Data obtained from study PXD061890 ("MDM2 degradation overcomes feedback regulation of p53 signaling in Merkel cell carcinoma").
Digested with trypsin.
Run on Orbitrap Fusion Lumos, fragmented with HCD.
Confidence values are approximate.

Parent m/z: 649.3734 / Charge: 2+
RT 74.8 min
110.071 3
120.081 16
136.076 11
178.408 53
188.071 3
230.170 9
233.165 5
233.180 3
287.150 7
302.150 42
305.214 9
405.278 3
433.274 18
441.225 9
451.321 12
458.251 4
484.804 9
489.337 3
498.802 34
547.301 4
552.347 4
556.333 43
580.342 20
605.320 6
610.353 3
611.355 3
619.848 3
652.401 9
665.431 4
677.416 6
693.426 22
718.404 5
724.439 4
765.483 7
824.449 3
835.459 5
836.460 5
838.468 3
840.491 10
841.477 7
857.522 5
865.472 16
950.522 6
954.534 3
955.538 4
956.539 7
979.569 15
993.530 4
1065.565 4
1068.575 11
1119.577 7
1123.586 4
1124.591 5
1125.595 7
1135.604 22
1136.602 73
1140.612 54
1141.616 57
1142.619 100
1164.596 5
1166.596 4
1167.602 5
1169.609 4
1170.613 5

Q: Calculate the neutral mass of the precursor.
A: 1296.732 Da; that is (m/z − 1.00728) times 2.

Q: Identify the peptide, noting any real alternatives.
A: [TMTpro]-QFLFRPW
Probability correct: 0.98

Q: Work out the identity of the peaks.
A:
ion	m/z
immonium F	120.081
y2	302.150
whole tag	305.214
a1	405.278
b1	433.274
y3-NH3	441.225
y3	458.251
b5++	498.802
a2	552.347
b2	580.342
y4	605.320
a3	665.431
b3	693.426
y5	718.404
b4	840.491
y6	865.472
b5-NH3	979.569

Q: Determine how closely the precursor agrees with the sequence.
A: Theory gives m/z 649.3725; the error is then +1.4 ppm.

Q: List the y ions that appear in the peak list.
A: y2, y3, y4, y5 and y6.

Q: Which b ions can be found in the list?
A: b1, b2, b3, b4 and b5.

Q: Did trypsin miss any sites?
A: Missed sites: 0.